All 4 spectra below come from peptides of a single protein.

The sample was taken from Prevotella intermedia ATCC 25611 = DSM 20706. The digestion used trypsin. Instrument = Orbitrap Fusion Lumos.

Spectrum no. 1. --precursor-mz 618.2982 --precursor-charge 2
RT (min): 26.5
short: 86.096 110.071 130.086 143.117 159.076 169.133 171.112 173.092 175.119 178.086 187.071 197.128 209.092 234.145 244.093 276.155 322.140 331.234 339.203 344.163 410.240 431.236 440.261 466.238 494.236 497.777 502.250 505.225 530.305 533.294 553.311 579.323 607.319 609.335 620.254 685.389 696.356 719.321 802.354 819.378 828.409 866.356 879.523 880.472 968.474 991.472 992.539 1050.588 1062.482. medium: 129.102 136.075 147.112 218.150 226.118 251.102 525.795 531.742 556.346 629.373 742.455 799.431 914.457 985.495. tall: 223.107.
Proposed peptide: SYADNEPQIAK
Confidence: 99%
Fragment annotation: [(223.107, "a2"), (985.495, "y9"), (556.346, "y5"), (251.102, "b2"), (129.102, "y1-H2O"), (147.112, "y1"), (914.457, "y8"), (136.075, "imm(Y)"), (226.118, "int. PQ"), (218.150, "y2"), (799.431, "y7"), (130.086, "y1-NH3"), (331.234, "y3"), (685.389, "y6"), (339.203, "int. PQI"), (322.140, "b3"), (968.474, "y9-NH3"), (410.240, "int. PQIA"), (244.093, "int. NE"), (159.076, "int. AD-CO"), (187.071, "int. AD"), (86.096, "imm(L/I)")]
Likely also present: AVADHIVVGAGAR (2+), giving b2 171.112, y1 175.119, y5 431.236, b5 494.236, y6 530.305, b6 607.319, y7 629.373, y8 742.455

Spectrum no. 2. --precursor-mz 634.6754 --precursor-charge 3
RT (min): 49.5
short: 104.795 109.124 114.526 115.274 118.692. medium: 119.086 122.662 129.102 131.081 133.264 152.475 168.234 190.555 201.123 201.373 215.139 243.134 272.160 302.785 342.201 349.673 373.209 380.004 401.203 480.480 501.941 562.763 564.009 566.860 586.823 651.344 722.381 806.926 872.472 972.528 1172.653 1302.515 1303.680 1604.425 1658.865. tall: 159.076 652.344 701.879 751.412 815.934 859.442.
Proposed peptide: SALEVVMTVLHAGGKFDK
Confidence: 99%
Fragment annotation: [(701.879, "y13++"), (751.412, "y14++"), (815.934, "y15++"), (652.344, "y12++"), (859.442, "y8"), (159.076, "b2"), (972.528, "y9"), (243.134, "int. LE"), (131.081, "a2"), (272.160, "b3"), (401.203, "b4"), (722.381, "y7"), (215.139, "int. LE-CO"), (586.823, "y11++"), (806.926, "y15-H2O++"), (872.472, "y16++"), (1303.680, "y12"), (201.123, "int. TV"), (129.102, "y1-H2O"), (373.209, "a4"), (651.344, "y6"), (342.201, "int. LEV")]

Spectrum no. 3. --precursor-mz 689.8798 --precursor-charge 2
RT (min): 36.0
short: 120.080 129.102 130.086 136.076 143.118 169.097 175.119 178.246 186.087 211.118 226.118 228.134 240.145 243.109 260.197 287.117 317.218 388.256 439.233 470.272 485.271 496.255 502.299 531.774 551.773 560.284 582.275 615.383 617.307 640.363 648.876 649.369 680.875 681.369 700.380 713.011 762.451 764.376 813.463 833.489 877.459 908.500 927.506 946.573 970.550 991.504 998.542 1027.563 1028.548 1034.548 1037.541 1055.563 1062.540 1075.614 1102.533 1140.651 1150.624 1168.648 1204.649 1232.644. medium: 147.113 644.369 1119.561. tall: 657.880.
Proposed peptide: M(+15.99)RELAFLNAGIK
Confidence: 99%
Fragment annotation: [(657.880, "precursor-CH4SO++"), (1119.561, "b10"), (147.113, "y1"), (764.376, "b6"), (1055.563, "b10-CH4SO"), (1232.644, "b11"), (877.459, "b7"), (129.102, "y1-H2O"), (317.218, "y3"), (681.369, "precursor-NH3++"), (496.255, "b8++"), (1168.648, "b11-CH4SO"), (388.256, "y4"), (130.086, "y1-NH3"), (260.197, "y2"), (1204.649, "a11"), (531.774, "b9++"), (991.504, "b8"), (813.463, "b7-CH4SO"), (502.299, "y5"), (617.307, "b5"), (615.383, "y6"), (1062.540, "b9"), (998.542, "b9-CH4SO"), (680.875, "precursor-H2O++"), (833.489, "y8"), (762.451, "y7"), (120.080, "imm(F)"), (1075.614, "y10"), (1034.548, "a9"), (927.506, "b8-CH4SO"), (560.284, "b10++"), (700.380, "b6-CH4SO"), (439.233, "b7++"), (470.272, "int. RELA"), (485.271, "y5-NH3"), (946.573, "y9"), (243.109, "int. NAG"), (1102.533, "b10-NH3"), (287.117, "b2-NH3"), (551.773, "b10-NH3++"), (240.145, "b2-CH4SO")]

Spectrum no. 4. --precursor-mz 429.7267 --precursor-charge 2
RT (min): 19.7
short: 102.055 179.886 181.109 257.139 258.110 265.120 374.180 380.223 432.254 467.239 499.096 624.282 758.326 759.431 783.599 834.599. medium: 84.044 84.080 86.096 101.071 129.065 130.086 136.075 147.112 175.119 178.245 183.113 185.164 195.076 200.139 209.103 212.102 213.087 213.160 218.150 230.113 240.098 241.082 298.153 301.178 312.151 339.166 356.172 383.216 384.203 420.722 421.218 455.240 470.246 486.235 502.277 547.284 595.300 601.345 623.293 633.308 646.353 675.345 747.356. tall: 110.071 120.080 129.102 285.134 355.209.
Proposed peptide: QEVFHAK
Confidence: 99%
Fragment annotation: [(129.102, "y1-H2O"), (110.071, "imm(H)"), (355.209, "y3"), (285.134, "int. FH"), (120.080, "imm(F)"), (502.277, "y4"), (218.150, "y2"), (420.722, "precursor-H2O++"), (84.080, "imm(K-NH3)"), (601.345, "y5"), (312.151, "b5-H2O++"), (147.112, "y1"), (421.218, "precursor-NH3++"), (84.044, "imm(E-H2O)"), (130.086, "y1-NH3"), (240.098, "b2-H2O"), (486.235, "b4-H2O"), (384.203, "int. VFH"), (209.103, "int. HA"), (101.071, "a1"), (356.172, "int. FHA"), (455.240, "int. VFHA"), (301.178, "y5++"), (230.113, "a2"), (339.166, "b3-H2O"), (623.293, "b5-H2O"), (241.082, "b2-NH3"), (200.139, "y2-H2O"), (258.110, "b2"), (102.055, "imm(E)"), (257.139, "int. FH-CO"), (181.109, "int. HA-CO"), (624.282, "b5-NH3")]
Likely also present: VLVDKER (2+), giving y1 175.119, b2 213.160, y3 432.254, y4 547.284, y5 646.353, y6 759.431

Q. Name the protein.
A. DNA gyrase subunit B (gyrB, A0A1P8JI35).

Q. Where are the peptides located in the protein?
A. SALEVVMTVLHAGGKFDK (94-111), MRELAFLNAGIK (195-206), QEVFHAK (222-228), SYADNEPQIAK (304-314).

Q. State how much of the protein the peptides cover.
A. The protein has 656 residues and they cover 48 of them (7%).